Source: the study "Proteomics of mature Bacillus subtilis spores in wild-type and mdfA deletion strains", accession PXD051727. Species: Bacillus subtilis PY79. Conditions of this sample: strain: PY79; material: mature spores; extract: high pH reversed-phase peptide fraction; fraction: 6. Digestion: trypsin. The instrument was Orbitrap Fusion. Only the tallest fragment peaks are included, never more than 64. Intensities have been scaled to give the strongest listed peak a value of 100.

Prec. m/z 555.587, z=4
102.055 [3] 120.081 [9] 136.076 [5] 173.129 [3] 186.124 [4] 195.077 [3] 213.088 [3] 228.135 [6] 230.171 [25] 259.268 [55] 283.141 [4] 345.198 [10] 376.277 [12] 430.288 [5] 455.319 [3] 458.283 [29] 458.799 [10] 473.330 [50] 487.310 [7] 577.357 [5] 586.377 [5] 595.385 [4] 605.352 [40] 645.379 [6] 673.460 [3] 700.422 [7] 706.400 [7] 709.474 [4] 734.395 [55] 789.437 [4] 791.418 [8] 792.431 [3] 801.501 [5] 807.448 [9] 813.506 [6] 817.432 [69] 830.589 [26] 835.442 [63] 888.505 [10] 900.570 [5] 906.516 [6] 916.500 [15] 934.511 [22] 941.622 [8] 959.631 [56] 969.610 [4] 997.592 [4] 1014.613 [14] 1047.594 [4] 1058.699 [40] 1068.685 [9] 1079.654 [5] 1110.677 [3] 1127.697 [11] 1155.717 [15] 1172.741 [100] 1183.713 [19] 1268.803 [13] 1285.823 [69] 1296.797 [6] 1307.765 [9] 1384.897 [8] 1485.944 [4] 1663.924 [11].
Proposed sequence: (+229.16)-DLFETVLNVEK(+229.16)PK(+229.16)
Probability: 0.99
Next best: none close
Molecular formula: C94[13C]12H174N19[15N]3O28; Calculated mass: 2218.3182 Da; Cleavages seen: 12 of 12; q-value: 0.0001; Source protein: Glucose-6-phosphate isomerase (pgi, P80860); Location: 323-335; Organism: Bacillus subtilis; Order not fixed by the main ion series: none
Ion assignments:
102.055 [3] [E immonium] 120.081 [9] [F immonium] 136.076 [5] [n/a] 173.129 [3] [n/a] 186.124 [4] [n/a] 195.077 [3] [n/a] 213.088 [3] [n/a] 228.135 [6] [int. LN] 230.171 [25] [intact tag] 259.268 [55] [n/a] 283.141 [4] [n/a] 345.198 [10] [b1+] 376.277 [12] [y1+] 430.288 [5] [a2+] 455.319 [3] [y2-H2O+] 458.283 [29] [b2+] 458.799 [10] [n/a] 473.330 [50] [y2+] 487.310 [7] [int. EK(+229.16)] 577.357 [5] [a3+] 586.377 [5] [int. VEK(+229.16)] 595.385 [4] [n/a] 605.352 [40] [b3+] 645.379 [6] [n/a] 673.460 [3] [n/a] 700.422 [7] [int. NVEK(+229.16)] 706.400 [7] [a4+] 709.474 [4] [n/a] 734.395 [55] [b4+] 789.437 [4] [n/a] 791.418 [8] [n/a] 792.431 [3] [n/a] 801.501 [5] [n/a] 807.448 [9] [a5+] 813.506 [6] [n/a] 817.432 [69] [b5-H2O+] 830.589 [26] [y3+] 835.442 [63] [b5+] 888.505 [10] [n/a] 900.570 [5] [n/a] 906.516 [6] [a6+] 916.500 [15] [b6-H2O+] 934.511 [22] [b6+] 941.622 [8] [y4-H2O+] 959.631 [56] [y4+] 969.610 [4] [n/a] 997.592 [4] [n/a] 1014.613 [14] [n/a] 1047.594 [4] [b7+] 1058.699 [40] [y5+] 1068.685 [9] [n/a] 1079.654 [5] [n/a] 1110.677 [3] [n/a] 1127.697 [11] [n/a] 1155.717 [15] [y6-NH3+] 1172.741 [100] [y6+] 1183.713 [19] [n/a] 1268.803 [13] [y7-NH3+] 1285.823 [69] [y7+] 1296.797 [6] [n/a] 1307.765 [9] [n/a] 1384.897 [8] [y8+] 1485.944 [4] [y9+] 1663.924 [11] [n/a].